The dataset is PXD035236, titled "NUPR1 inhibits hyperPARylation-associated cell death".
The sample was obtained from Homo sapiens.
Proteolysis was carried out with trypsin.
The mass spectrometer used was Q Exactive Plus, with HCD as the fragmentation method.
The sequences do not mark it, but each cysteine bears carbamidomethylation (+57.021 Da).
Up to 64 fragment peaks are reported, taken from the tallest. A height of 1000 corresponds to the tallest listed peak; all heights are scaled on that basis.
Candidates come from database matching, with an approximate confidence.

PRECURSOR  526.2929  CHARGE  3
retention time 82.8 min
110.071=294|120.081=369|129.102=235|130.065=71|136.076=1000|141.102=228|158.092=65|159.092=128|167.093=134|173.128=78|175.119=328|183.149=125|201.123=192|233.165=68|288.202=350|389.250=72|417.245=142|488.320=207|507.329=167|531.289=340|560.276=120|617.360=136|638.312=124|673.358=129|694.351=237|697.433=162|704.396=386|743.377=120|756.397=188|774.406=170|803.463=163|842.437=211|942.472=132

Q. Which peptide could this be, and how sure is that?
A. RTQSSLTVSEVLTR [99%]

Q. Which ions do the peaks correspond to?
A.
  158.092 y1-NH3
  175.119 y1
  389.250 y3
  488.320 y4
  560.276 b5
  617.360 y5
  673.358 b6
  704.396 y6
  756.397 b7-H2O
  774.406 b7
  803.463 y7

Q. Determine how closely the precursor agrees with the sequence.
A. Referenced to the computed m/z of 526.2933, the error is -0.7 ppm.

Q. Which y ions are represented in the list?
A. y1, y3, y4, y5, y6 and y7.

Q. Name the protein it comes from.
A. Leucine zipper protein 1 (LUZP1, Q86V48), residues 992 to 1005.